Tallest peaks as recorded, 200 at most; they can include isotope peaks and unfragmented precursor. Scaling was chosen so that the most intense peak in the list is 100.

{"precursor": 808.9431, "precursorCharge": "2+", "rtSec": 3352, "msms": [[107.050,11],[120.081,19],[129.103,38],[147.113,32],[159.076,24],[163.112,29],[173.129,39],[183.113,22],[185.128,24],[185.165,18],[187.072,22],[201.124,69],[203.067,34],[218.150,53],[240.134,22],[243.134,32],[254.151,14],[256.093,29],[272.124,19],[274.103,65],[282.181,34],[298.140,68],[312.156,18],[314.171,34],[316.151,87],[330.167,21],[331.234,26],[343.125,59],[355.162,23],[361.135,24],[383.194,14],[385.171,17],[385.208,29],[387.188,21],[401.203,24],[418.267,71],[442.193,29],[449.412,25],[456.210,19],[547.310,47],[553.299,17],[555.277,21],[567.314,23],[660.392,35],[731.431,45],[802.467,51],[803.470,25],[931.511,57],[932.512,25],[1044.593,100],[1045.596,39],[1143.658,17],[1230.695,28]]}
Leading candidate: LSDASVLEAALESLAK 99%
Modifications: none | Chemical formula: C70H121N17O26 | Bond coverage: 14 of 15 | Source protein: Fetuin B (FETUB, F6RRV1) | Position in protein: 164-179
Matched peaks: y1-H2O 129.103, y1 147.113, int. AS 159.076, a2 173.129, b2-H2O 183.113, int. AL 185.128, int. DA 187.072, b2 201.124, int. SD 203.067, y2 218.150, int. LE 243.134, int. SDA-H2O 256.093, int. EAA 272.124, int. SDA 274.103, b3-H2O 298.140, int. LES-H2O 312.156, int. LEA 314.171, b3 316.151, int. LES 330.167, y3 331.234, int. SDAS 361.135, int. LEAA 385.208, b4 387.188, int. ALES 401.203, y4 418.267, b5-H2O 456.210, y5 547.310, b6-H2O 555.277, y6 660.392, y7 731.431, y8 802.467, y8 iso1 803.470, y9 931.511, y9 iso1 932.512, y10 1044.593, y10 iso1 1045.596, y11 1143.658, y12 1230.695

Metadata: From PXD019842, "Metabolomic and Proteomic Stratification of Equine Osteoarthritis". Derived from Equus caballus. Experimental condition: material: synovial fluid; extract: native (no depletion). Proteins were cut into peptides with trypsin. What were the spectra measured on? Q Exactive.